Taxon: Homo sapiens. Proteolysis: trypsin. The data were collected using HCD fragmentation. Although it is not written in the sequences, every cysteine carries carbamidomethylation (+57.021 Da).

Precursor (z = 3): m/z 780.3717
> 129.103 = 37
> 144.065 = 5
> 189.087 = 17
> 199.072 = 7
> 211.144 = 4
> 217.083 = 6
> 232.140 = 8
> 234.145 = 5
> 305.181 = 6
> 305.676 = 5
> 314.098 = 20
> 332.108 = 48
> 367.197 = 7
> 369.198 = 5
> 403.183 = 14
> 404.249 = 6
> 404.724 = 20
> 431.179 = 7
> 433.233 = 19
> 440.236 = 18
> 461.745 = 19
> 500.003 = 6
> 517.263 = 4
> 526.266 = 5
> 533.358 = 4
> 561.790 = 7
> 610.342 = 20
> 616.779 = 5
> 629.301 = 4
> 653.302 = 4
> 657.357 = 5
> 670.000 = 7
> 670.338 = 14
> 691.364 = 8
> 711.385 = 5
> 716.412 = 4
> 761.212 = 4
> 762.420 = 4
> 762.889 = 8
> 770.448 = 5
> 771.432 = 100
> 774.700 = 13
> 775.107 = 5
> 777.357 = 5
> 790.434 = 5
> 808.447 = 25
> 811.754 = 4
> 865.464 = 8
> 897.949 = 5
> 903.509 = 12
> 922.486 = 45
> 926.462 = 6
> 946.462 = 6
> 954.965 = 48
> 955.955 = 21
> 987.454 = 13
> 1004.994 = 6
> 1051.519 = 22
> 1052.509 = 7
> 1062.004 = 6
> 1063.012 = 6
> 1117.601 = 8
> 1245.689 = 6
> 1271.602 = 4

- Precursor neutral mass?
  2338.093 Da; that is (m/z − 1.00728) times 3.

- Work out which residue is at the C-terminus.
  R (arginine).

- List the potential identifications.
  DTDVGGGGKGTGGASAEGGPTGLAHGR [firm]

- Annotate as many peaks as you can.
  a2 189.087
b2-H2O 199.072
b2 217.083
y2 232.140
y6(2+) 305.676
b3-H2O 314.098
b3 332.108
y3 369.198
a4 403.183
y8(2+) 404.724
b4 431.179
y9(2+) 433.233
y4 440.236
y10(2+) 461.745
y11-H2O(2+) 517.263
y11(2+) 526.266
y12(2+) 561.790
y6 610.342
y24(3+) 670.000
y24(3+) iso1 670.338
y7 711.385
parent-NH3(3+) 774.700
y8-H2O 790.434
y8 808.447
y9 865.464
y21(2+) 897.949
y10 922.486
y22(2+) 926.462
y23-NH3(2+) 946.462
y23(2+) 954.965
y11 1051.519
y25(2+) 1062.004